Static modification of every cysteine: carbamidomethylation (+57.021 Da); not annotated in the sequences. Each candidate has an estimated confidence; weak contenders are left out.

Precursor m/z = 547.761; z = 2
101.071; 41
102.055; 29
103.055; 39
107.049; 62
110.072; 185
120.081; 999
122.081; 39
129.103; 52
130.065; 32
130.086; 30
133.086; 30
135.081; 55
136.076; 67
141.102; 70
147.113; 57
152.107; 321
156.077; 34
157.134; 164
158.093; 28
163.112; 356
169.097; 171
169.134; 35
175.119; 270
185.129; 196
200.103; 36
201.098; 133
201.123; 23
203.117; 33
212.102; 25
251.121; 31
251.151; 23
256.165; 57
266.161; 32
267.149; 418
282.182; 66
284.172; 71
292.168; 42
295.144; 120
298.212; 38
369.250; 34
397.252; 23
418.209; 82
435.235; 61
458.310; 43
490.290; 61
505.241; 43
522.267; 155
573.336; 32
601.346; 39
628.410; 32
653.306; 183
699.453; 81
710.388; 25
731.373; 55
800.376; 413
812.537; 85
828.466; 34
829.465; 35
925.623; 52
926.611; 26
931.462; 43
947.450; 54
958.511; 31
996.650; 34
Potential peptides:
  FFFMSPYR [very high, 99%]
Modified residues: none
Monoisotopic mass: 1093.5055 Da
Cleavages seen: 6 of 7
From protein: Isochorismate synthase EntC (entC, P0AEJ3)
Location: 21-28
Protein's organism: Escherichia coli
Neutral mass: 1093.507 Da
Residues whose order the peaks leave open: P6-Y7
Fragment matches: imm(F) = 120.081, a2 = 267.149, y6 = 800.376, y1 = 175.119, y5 = 653.306, y4 = 522.267, b2 = 295.144, y3-NH3 = 418.209, imm(Y) = 136.076, y3 = 435.235, y7 = 947.450, y4-NH3 = 505.241, y1-NH3 = 158.093

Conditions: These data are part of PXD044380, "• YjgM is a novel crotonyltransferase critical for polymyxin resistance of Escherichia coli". The origin of the sample is Escherichia coli. Enzyme used for proteolysis: trypsin. The measurements used Q Exactive as the mass spectrometer and HCD for fragmentation.